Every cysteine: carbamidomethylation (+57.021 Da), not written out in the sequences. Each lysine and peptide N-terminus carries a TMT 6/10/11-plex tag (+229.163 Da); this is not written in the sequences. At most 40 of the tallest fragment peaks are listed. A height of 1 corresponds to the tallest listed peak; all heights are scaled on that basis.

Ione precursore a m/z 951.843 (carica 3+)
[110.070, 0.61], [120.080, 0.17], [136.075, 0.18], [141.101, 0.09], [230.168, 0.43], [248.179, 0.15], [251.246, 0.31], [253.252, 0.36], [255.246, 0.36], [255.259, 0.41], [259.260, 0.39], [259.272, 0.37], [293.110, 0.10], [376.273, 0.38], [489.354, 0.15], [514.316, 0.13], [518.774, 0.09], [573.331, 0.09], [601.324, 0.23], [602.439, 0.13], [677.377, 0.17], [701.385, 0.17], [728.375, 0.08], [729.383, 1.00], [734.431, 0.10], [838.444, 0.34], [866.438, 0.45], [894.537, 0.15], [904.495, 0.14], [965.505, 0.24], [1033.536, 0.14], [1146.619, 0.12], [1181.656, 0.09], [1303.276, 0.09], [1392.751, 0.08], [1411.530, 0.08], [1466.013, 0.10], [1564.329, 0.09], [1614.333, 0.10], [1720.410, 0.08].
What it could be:
#1 WGQQHVAIGALGDSFYEYLIK [fairly confident]
Chemical formula: C129[13C]8H203N29[15N]2O35; Theoretical neutral mass: 2852.5267 Da; Explained intensity: 55%; Backbone bonds with an ion: 9 of 20; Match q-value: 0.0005; Organism: Mytilus galloprovincialis; Stretches of unproven order: W1-Q3, I8-Y16, E17-Y18
Annotated peaks:
imm(H): 110.070
imm(F): 120.080
imm(Y): 136.075
tag ion: 230.168
YE internal: 293.110
y1: 376.273
y2: 489.354
b7++: 518.774
a3: 573.331
b3: 601.324
y3: 602.439
a4: 701.385
b4: 729.383
a5: 838.444
b5: 866.438
y5: 894.537
b6: 965.505

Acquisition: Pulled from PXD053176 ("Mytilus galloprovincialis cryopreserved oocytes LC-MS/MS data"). Species sampled: Mytilus galloprovincialis. Experimental condition: material: oocytes; multiplexed conditions: seawater control, DMSO 1.5 M, ethylene glycol 1.5 M, each cryoprotectant with flash freezing or monitored slow freezing; fraction: 7. Digestion was done with trypsin. Measurements were performed with LTQ Orbitrap Elite as the instrument.